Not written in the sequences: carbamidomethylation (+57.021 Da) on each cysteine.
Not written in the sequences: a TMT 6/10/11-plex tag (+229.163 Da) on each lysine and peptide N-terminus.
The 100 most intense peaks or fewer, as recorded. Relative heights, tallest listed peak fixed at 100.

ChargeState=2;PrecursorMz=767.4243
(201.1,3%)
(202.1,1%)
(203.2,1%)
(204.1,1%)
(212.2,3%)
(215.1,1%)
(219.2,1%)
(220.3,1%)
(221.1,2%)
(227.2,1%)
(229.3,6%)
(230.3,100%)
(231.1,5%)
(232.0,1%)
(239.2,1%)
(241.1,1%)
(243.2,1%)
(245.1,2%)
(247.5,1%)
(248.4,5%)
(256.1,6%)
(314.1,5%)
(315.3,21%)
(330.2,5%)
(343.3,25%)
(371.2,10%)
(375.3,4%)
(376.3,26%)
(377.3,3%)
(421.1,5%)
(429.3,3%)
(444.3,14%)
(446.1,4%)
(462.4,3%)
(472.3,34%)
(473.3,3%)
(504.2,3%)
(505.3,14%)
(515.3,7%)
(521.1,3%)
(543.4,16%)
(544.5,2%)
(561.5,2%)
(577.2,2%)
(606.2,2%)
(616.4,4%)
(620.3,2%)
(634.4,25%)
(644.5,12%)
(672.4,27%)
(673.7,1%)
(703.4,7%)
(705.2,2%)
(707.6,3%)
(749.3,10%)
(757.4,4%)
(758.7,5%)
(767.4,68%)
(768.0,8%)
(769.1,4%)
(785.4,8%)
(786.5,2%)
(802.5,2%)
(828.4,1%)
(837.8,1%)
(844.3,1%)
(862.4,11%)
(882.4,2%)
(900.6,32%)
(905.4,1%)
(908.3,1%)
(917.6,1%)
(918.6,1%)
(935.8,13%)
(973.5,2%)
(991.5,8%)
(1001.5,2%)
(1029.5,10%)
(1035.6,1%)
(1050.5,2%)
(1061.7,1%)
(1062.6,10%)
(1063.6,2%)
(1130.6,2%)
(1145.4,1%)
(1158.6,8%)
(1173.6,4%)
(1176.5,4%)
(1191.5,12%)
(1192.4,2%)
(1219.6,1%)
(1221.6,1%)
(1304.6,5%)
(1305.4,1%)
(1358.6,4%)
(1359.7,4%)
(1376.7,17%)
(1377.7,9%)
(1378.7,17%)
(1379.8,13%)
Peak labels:
m/z 376.3: y1
m/z 505.3: y2
m/z 634.4: y3
m/z 749.3: y4
m/z 375.3: y4²⁺
m/z 862.4: y5
m/z 991.5: y6
m/z 1062.6: y7
m/z 1191.5: y8
m/z 343.3: b1
m/z 472.3: b2
m/z 543.4: b3
m/z 672.4: b4
m/z 785.4: b5
m/z 900.6: b6
m/z 1029.5: b7
m/z 1158.6: b8
m/z 616.4: y3-H2O
m/z 1173.6: y8-H2O
m/z 315.3: a1
m/z 444.3: a2
m/z 515.3: a3
m/z 644.5: a4
m/z 377.3: y1+i
m/z 473.3: b2+i
m/z 544.5: b3+i
m/z 786.5: b5+i
m/z 1063.6: y7+i
m/z 1192.4: y8+i
Possible sequences:
- LEAELDEEK | very high, 99%
Mods: only the fixed ones
Molecular formula: C61[13C]8H114N12[15N]2O24
Theoretical neutral mass: 1532.8339 Da
Intensity explained: 47%
Protein: Cingulin (Cgn, P59242)
Species: Mus musculus
Observed mass: 1532.834 Da
Order not shown by the fragments: none

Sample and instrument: Source organism: Mus musculus. Protein reduced, alkylated, chloroform/methanol extracted, trypsin digested, TMT 10-plex labelled and pooled; high-pH reversed-phase fractionation into 18 super-fractions; nanoLC C18 on Orbitrap Eclipse with SPS-MS3 reporter quantification. Proteins were subjected to digestion with trypsin. The peptides were measured on Orbitrap Eclipse. Expect fragment mass errors of up to 0.5 m/z.